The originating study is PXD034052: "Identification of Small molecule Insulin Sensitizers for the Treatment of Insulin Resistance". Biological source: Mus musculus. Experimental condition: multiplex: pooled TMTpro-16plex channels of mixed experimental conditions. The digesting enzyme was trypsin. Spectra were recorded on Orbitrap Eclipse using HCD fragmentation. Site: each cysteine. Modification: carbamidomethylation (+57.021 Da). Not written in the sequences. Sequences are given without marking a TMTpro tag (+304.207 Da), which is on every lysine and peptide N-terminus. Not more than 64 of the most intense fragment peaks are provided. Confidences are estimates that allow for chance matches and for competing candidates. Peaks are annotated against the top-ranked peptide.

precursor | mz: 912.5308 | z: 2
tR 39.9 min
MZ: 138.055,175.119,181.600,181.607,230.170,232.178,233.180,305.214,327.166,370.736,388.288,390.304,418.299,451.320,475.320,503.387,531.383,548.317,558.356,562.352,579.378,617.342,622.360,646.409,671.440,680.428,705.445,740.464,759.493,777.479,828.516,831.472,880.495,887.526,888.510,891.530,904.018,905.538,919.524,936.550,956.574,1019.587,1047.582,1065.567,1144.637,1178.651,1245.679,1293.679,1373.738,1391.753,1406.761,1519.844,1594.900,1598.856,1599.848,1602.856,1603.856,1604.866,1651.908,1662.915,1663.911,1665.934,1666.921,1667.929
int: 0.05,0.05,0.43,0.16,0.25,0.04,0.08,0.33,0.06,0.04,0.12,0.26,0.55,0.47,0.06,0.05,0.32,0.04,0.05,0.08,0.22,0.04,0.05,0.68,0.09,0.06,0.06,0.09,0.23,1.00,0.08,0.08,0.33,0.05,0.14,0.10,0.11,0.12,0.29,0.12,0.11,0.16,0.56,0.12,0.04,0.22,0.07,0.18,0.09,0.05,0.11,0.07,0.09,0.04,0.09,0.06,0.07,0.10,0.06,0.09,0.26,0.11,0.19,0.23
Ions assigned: 451.32 (y1+ +K); 579.38 (y2+ +Q); 680.43 (y3+ +T); 777.48 (y4+ +P); 905.54 (y5+ +Q); 1065.57 (y6+ +C); 1178.65 (y7+ +L); 1293.68 (y8+ +D); 1406.76 (y9+ +I); 418.30 (b1+ +L); 531.38 (b2+ +I); 646.41 (b3+ +D); 759.49 (b4+ +L); 919.52 (b5+ +C); 1047.58 (b6+ +Q); 1144.64 (b7+ +P); 1245.68 (b8+ +T); 1373.74 (b9+ +Q); 562.35 (y2-NH3+); 887.53 (y5-H2O+); 888.51 (y5-NH3+); 390.30 (a1+); 503.39 (a2+); 891.53 (a5+); 1019.59 (a6+); 904.02 (precursor-NH3++); 327.17 (int(QPT)); 305.21 (whole tag)
Suggested sequence: LIDLCQPTQK - very high
Modified residues: only the fixed ones
Elemental formula: C68[13C]14H140N16[15N]4O23S
Error: -0.1 ppm
Cleavages seen: 9 of 9
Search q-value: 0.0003